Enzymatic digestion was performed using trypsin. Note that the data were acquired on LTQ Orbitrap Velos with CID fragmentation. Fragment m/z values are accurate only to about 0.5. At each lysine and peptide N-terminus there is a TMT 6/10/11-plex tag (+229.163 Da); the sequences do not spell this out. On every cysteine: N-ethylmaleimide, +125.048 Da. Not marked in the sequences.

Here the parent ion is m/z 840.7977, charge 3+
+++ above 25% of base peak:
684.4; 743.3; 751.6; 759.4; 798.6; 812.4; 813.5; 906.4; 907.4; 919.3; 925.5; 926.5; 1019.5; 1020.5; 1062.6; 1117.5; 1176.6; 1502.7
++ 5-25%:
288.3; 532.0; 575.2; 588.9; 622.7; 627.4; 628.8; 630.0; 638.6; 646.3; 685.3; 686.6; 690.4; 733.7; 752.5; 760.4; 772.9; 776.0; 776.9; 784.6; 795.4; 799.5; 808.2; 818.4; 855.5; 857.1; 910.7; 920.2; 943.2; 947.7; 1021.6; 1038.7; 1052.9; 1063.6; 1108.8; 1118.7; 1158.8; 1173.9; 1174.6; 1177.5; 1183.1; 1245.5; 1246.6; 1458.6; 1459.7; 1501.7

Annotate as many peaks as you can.
627.4 y_5; 684.4 y_6 +G; 812.4 y_7 +Q; 925.5 y_8 +L; 1062.6 y_9 +H; 532.0 y_9++; 1176.6 y_10 +N; 588.9 y_10++; 638.6 y_11++ +V; 1501.7 y_13 +PE; 751.6 y_13++; 808.2 y_14++ +L; 575.2 b_3 +DTE; 646.3 b_4 +A; 759.4 b_5 +L; 906.4 b_6 +F; 1019.5 b_7 +L; 1245.5 b_9 +PE; 1458.6 b_11 +VN; 798.6 b_12++ +H; 919.3 b_14++ +LQ; 947.7 b_15++ +G; 1052.9 b_17++ +PL; 1117.5 b_18++ +E; 1173.9 b_19++ +L; 795.4 y_7-NH3; 630.0 y_11-NH3++; 288.3 y_2 or b_3++; 685.3 y_6 isotope; 760.4 b_5 isotope; 907.4 b_6 isotope; 926.5 y_8 isotope; 1020.5 b_7 isotope; 1063.6 y_9 isotope; 1177.5 y_10 isotope; 1246.6 b_9 isotope; 1459.7 b_11 isotope

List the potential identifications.
DTEALFLPEVNHLQGPLELR
Reliability: 99%